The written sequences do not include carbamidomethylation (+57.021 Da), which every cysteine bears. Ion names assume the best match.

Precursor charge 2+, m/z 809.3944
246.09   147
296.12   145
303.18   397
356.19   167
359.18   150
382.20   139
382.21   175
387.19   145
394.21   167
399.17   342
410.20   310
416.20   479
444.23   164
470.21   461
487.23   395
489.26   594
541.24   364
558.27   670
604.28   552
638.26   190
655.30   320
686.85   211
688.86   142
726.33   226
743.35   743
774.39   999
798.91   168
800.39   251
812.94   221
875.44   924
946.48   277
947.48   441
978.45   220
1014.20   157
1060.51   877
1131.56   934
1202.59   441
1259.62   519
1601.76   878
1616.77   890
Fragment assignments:
mz,ion
303.18,y3
489.26,y4
604.28,y5
774.39,y7
875.44,y8
946.48,y9
1060.51,y10
1131.56,y11
1202.59,y12
1259.62,y13
686.85,y14++
246.09,b2
359.18,b3
416.20,b4
487.23,b5
558.27,b6
743.35,b8
399.17,b4-NH3
470.21,b5-NH3
541.24,b6-NH3
655.30,b7-NH3
726.33,b8-NH3
800.39,p-H2O++
356.19,int(NLGA)
Leading candidate: MNLGAANATGLDWGAR (very high, 99%)
Chemical formula: C68H108N22O22S; Monoisotopic mass: 1616.7729 Da; Precursor error: +0.8 ppm; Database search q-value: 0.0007; Protein: DUF3089 domain-containing protein (CCNA_01500, A0A0H3C6S2)

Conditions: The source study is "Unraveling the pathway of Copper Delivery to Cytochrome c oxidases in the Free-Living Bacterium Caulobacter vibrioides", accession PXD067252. The sample was taken from Caulobacter vibrioides NA1000. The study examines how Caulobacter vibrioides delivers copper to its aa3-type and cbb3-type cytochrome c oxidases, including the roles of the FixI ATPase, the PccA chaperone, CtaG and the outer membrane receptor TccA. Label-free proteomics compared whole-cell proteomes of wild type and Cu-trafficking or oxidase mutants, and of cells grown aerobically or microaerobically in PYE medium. The sample: strain: NA1000; material: whole cells. Cleavage enzyme: trypsin. Instrument used: timsTOF Pro.